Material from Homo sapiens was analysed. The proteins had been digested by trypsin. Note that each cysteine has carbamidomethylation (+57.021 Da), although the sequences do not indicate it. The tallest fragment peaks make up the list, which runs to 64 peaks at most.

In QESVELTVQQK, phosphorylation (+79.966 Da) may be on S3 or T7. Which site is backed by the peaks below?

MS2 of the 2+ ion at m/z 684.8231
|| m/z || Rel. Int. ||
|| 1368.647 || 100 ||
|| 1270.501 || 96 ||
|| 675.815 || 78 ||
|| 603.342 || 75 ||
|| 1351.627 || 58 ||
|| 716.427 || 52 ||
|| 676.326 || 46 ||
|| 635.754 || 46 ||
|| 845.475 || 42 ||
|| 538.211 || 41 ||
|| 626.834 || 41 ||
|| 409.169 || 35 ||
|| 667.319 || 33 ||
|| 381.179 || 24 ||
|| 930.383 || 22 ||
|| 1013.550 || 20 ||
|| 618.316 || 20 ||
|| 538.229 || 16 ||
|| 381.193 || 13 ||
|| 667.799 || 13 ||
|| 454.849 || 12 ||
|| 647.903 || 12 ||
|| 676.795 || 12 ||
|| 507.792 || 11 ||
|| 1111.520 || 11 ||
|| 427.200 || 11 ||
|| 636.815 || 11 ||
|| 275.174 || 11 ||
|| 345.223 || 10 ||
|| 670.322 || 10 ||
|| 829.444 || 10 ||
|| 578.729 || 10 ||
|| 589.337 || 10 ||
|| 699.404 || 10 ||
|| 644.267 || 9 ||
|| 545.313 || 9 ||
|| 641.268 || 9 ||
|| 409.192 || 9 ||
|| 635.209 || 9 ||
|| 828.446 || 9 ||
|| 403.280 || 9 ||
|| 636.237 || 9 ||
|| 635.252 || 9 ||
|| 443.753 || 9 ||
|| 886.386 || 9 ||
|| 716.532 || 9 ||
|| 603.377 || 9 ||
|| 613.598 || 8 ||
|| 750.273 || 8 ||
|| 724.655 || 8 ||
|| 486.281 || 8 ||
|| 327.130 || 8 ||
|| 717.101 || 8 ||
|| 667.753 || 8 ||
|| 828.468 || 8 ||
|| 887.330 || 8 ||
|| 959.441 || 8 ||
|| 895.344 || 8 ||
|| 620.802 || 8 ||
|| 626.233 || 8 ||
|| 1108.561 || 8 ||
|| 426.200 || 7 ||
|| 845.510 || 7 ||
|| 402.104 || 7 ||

It sits on S3: QES(+79.97)VELTVQQK. Judged by y5 at 603.342, y6 at 716.427 and y7 at 845.475, the fit is to S3 and not to T7.

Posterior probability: 0.99
Peak labels:
275.17: y2
603.34: y5
716.43: y6
845.48: y7
1111.52: y9
620.80: y10 2+
699.40: y6-NH3
828.45: y7-NH3
1013.55: y9-H3PO4
327.13: b3-H3PO4
426.20: b4-H3PO4
635.21: b5-H2O
675.82: prec-H2O 2+
1368.65: prec